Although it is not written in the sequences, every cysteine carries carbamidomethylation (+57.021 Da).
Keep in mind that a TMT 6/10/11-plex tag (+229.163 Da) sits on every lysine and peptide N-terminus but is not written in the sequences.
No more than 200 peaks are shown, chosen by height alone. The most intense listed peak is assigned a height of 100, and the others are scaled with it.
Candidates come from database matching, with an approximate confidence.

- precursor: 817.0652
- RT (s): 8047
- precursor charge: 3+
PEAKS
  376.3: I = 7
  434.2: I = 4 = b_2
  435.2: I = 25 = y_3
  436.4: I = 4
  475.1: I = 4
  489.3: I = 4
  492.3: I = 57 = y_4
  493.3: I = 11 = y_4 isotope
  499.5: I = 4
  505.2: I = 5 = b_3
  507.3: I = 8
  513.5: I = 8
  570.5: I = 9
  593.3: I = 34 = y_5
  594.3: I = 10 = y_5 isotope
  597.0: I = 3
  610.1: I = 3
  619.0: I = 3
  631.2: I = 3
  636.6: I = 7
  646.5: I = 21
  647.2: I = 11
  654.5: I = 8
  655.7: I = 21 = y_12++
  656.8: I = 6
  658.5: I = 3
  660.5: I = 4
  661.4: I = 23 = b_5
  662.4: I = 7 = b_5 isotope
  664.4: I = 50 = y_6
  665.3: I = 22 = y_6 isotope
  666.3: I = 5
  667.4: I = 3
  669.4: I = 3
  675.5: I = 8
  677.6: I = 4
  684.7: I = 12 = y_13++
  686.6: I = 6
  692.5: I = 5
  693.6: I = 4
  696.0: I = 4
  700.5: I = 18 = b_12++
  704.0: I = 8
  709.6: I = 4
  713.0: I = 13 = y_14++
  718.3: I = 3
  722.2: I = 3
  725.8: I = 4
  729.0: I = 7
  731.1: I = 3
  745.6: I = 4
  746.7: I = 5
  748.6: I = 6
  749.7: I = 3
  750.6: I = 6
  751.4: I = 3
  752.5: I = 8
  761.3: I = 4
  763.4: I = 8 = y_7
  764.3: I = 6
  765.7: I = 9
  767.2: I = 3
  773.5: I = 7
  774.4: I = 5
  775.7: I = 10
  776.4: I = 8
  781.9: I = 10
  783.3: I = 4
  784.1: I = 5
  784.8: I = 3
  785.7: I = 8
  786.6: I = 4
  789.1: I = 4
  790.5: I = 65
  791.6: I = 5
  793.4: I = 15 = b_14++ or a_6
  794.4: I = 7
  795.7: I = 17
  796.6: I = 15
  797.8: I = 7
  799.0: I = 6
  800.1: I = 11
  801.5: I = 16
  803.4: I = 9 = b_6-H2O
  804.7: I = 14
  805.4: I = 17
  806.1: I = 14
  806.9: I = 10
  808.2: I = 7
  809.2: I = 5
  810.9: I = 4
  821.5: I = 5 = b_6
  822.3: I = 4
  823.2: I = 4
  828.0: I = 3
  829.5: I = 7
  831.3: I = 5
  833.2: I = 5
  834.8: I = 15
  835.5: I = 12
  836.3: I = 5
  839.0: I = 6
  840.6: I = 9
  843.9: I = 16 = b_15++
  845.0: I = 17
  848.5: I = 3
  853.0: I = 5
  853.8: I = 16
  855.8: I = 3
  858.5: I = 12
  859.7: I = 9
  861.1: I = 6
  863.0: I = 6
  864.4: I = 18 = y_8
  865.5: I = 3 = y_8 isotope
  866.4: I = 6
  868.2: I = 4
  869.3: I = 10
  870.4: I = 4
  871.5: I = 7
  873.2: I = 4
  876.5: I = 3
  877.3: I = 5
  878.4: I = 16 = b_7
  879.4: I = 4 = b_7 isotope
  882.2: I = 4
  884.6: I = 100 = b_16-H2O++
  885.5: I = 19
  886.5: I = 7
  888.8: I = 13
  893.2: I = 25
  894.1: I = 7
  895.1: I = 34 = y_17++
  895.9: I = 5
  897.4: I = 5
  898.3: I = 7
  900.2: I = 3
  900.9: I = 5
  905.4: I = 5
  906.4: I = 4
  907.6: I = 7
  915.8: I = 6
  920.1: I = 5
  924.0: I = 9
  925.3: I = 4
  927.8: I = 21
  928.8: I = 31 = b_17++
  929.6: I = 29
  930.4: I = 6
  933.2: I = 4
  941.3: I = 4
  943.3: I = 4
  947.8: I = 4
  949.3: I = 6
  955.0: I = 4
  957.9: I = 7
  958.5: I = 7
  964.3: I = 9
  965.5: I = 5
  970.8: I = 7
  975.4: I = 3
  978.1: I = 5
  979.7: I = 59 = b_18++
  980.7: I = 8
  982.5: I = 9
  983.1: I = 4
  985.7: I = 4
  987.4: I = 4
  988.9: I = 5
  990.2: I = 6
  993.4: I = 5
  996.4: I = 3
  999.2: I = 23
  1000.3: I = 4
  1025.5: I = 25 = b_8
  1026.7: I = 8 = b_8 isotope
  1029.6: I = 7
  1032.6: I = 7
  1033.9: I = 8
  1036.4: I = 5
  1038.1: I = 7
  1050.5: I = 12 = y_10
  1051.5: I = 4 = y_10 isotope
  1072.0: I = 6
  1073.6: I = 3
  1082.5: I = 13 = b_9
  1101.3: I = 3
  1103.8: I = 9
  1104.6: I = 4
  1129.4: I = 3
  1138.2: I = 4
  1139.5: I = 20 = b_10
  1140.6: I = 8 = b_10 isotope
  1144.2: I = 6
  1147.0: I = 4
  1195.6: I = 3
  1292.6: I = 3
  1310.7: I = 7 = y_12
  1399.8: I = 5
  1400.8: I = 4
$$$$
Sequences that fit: {"GFAGVCGFGGPYGETVATGPYR": "confident"}
Modifications: only the fixed ones; Formula: C108[13C]4H162N27[15N]O32S; Share of listed intensity explained: 38%; Order not fixed by the main ion series: G1-F2, G4-V5, P11-Y12, G13-E14, P20-R22

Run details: Organism(s): Homo sapiens. Proteins were proteolysed with trypsin. Instrument: Orbitrap Fusion, CID. Low-resolution MS/MS; allow 0.5 m/z on fragment masses.